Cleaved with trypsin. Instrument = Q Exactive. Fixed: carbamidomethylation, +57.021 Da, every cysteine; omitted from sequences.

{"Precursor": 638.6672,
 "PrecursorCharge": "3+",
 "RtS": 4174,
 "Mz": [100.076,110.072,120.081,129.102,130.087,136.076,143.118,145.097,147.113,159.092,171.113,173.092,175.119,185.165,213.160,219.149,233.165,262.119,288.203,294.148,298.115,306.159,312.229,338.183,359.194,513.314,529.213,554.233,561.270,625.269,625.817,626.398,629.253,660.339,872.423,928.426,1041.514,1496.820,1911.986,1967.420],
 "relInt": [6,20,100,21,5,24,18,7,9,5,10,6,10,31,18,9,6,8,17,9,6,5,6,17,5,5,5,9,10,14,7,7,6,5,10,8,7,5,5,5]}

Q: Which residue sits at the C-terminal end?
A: Lysine (K)

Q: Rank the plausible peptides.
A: IVVFNNSVLGFVAMEM[Oxidation]K (confidence 0.95)

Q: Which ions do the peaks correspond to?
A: [(120.081, "immonium F"), (129.102, "y1-H2O"), (130.087, "y1-NH3"), (143.118, "internal-LG-CO"), (147.113, "y1"), (171.113, "internal-LG"), (185.165, "a2"), (213.160, "b2"), (262.119, "internal-FN"), (294.148, "y2"), (312.229, "b3"), (359.194, "y3-CH4SO"), (554.233, "y4"), (561.270, "y5-CH4SO"), (625.269, "y5"), (660.339, "y6-CH4SO"), (928.426, "y8"), (1041.514, "y9")]

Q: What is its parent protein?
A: Pyruvate dehydrogenase [ubiquinone] (poxB, P07003), residues 455 to 471.

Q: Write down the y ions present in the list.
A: y1, y2, y4, y5, y8 and y9.